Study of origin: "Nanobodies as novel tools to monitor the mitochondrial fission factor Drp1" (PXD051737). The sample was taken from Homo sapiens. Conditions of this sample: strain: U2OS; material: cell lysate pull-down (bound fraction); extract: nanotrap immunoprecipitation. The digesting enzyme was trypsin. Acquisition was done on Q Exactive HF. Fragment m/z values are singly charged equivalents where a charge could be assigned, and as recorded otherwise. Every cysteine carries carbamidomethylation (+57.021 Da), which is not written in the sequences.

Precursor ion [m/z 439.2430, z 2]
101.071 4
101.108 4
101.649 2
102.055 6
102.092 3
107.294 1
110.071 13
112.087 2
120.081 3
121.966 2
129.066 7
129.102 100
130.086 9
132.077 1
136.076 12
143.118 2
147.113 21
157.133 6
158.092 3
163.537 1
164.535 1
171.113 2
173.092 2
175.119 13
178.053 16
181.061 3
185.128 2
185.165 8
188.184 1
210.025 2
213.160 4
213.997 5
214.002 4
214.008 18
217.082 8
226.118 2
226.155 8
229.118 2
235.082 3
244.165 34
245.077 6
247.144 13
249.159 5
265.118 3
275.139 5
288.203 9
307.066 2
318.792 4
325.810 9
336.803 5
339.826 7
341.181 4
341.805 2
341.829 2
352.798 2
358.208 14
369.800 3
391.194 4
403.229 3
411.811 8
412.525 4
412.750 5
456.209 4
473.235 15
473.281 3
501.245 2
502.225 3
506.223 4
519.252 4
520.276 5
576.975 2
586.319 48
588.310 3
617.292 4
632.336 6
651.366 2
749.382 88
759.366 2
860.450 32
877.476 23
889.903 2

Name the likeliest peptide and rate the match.
1. KYIDNPK | secure

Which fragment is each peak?
101.108 = a1 | 129.102 = y1-18 | 130.086 = y1-17 | 136.076 = imm. Y | 147.113 = y1 | 226.155 = y2-18 | 244.165 = y2 | 275.139 = b2-17 | 341.181 = y3-17 | 358.208 = y3 | 456.209 = y4-17 | 473.235 = y4 | 506.223 = YIDN internal | 520.276 = b4 | 586.319 = y5 | 617.292 = b5-17 | 749.382 = y6 | 877.476 = p